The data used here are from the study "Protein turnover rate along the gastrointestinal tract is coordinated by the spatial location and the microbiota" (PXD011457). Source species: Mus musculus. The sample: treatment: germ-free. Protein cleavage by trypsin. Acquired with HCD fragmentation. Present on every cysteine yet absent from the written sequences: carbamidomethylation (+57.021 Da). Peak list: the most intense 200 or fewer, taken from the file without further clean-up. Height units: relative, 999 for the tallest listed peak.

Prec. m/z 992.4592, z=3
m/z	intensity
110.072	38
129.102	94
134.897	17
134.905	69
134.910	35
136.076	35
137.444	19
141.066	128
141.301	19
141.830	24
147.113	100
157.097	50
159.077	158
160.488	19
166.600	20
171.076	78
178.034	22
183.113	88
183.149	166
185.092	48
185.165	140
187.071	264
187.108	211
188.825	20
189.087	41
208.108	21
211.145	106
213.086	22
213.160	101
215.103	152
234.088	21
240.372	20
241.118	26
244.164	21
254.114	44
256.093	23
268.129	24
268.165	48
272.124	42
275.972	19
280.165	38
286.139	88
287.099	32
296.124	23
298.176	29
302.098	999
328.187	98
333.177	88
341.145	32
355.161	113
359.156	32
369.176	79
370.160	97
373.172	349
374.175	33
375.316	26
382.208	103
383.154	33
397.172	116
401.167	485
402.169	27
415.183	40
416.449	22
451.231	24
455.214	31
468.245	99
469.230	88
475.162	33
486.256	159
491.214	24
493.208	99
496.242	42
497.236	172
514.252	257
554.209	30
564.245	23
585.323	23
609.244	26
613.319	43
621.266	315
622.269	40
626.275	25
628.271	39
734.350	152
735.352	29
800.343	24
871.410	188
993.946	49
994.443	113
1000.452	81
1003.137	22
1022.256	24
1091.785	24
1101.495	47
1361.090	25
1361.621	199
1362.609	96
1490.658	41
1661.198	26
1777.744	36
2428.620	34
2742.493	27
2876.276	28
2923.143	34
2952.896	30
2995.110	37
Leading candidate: N[+0.9840]ADVLVSTTSPLGNDEPYTEHIGACGEK
Confidence: very high, 98%
Next best: n/a
Modifications: deamidation on N1
Molecular formula: C125H195N33O49S
Monoisotopic mass: 2974.3502 Da
Precursor neutral mass: 2974.356 Da
Interpreted peaks: 147.113 (y1), 333.177 (y3), 493.208 (y4), 564.245 (y5), 621.266 (y6), 734.350 (y7), 871.410 (y8), 1000.452 (y9), 1101.495 (y10), 1361.621 (y12), 1490.658 (y13), 187.071 (b2), 302.098 (b3), 401.167 (b4), 514.252 (b5), 613.319 (b6), 129.102 (y1-18), 383.154 (b4-18), 496.242 (b5-18), 159.077 (a2), 373.172 (a4), 486.256 (a5), 585.323 (a6), 157.097 (int(SP-28)), 171.076 (int(ST-18)), 183.149 (int(PL-28)), 185.092 (int(SP)), 185.165 (int(VL-28)), 187.108 (int(VS)), 189.087 (int(ST)), 211.145 (int(PL)), 213.160 (int(VL)), 215.103 (int(DV)), 268.165 (int(PLG)), 280.165 (int(SPL-18)), 286.139 (int(ADV)), 287.099 (int(GND)), 298.176 (int(SPL)), 328.187 (int(DVL)), 382.208 (int(PLGN)), 491.214 (int(EPYT)), 497.236 (int(PLGND)), 626.275 (int(PLGNDE)), 628.271 (int(PYTEH)), 110.072 (H immonium), 136.076 (Y immonium), 374.175 (a4 M+1), 402.169 (b4 M+1), 622.269 (y6 M+1), 735.352 (y7 M+1)